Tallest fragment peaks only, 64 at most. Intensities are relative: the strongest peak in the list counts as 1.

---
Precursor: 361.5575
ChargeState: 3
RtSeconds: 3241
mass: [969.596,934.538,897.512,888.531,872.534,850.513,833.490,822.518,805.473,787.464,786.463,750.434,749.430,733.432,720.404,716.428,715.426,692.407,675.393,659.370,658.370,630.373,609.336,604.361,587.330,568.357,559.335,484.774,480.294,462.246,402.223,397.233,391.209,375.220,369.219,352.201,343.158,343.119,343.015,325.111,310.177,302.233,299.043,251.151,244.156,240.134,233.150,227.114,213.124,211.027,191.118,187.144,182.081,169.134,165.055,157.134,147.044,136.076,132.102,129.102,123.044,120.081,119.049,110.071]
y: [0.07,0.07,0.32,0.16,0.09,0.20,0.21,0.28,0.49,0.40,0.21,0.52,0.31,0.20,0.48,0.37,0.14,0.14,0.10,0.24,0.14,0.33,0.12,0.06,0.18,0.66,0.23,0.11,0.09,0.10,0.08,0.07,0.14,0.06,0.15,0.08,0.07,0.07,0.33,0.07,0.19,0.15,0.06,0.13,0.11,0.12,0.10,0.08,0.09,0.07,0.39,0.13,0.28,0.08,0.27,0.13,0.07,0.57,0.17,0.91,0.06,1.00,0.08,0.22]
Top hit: KEKTIHLTL
Conf.: 0.90
Molecular formula: C49H87N13O14
Cleavages seen: 3 of 8
From protein: Ubiquitin D (UBD, O15205)
Residues: 70-78
Measured neutral mass: 1081.651 Da
Fragment matches: 132.102 is y(1), 233.150 is y(2), 369.219 is b(6)++, 850.513 is b(7), 240.134 is b(2)-H2O, 720.404 is b(6)-NH3, 833.490 is b(7)-NH3, 934.538 is b(8)-NH3, 822.518 is a(7), 110.071 is Imm-H

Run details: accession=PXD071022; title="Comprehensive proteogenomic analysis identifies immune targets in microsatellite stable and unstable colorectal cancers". This sample is of Homo sapiens origin. Sample details: material: primary tumor tissue (colon); clinical group: colorectal adenocarcinoma; extract: HLA class I peptides (W6/32 immunoprecipitation). These peptides were analyzed without prior protease digestion. Spectra from Orbitrap Ascend.